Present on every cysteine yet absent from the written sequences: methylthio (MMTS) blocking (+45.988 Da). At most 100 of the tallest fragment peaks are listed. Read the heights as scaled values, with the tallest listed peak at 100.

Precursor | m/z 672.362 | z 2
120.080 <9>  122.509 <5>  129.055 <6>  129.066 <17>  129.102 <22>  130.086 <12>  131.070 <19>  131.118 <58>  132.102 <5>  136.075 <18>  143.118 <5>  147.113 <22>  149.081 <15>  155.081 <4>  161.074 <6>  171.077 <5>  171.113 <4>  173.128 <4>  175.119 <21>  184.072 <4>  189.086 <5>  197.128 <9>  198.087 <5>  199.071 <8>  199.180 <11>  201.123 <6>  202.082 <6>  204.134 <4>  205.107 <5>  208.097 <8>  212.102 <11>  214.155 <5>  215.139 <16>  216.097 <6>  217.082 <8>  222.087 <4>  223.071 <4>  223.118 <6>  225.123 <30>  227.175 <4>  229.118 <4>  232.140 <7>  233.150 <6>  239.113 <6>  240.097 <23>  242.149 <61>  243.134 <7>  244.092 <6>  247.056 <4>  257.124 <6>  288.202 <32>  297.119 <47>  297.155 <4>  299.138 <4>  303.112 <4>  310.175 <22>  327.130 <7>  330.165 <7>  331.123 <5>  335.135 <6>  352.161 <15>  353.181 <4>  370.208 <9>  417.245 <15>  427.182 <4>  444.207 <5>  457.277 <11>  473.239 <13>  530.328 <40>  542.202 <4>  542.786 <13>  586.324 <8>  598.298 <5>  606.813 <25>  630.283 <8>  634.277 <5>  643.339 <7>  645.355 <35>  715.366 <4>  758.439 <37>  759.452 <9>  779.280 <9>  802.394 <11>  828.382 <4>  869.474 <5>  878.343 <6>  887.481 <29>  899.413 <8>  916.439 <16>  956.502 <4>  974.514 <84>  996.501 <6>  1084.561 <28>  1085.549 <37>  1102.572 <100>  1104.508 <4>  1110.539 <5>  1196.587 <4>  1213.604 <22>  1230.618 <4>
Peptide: LQQSELDIELR
Confidence: 0.99
Modified residues: none
Matched intensity: 53%
Bond coverage: 9 of 10
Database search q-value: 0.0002
Protein: Uncharacterized protein (AXG93_223s1080, A0A176W730)
Species: Marchantia polymorpha
Measured neutral mass: 1342.709 Da
Fragment ions: 1102.572 is y9+, 974.514 is y8+, 242.149 is b2+, 530.328 is y4+, 758.439 is y6+, 1085.549 is y9-NH3+, 645.355 is y5+, 288.202 is y2+, 225.123 is b2-NH3+, 887.481 is y7+, 1084.561 is y9-H2O+, 606.813 is y10-H2O++, 1213.604 is y10-NH3+, 175.119 is y1+, 215.139 is int(EL-CO), 417.245 is y3+, 542.786 is y9-H2O++, 370.208 is b3+, 199.071 is int(SE-H2O), 217.082 is int(SE), 243.134 is int(EL), 330.165 is int(SEL), 257.124 is int(QQ), 216.097 is int(QS), 201.123 is int(LD-CO), 189.086 is int(SE-CO), 198.087 is int(QS-H2O), 869.474 is y7-H2O+, 214.155 is a2+, 353.181 is b3-NH3+, 956.502 is y8-H2O+, 229.118 is int(LD)

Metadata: The sample comes from Marchantia polymorpha. Protein cleavage by trypsin. Spectra were recorded on Orbitrap Exploris 480 using HCD fragmentation.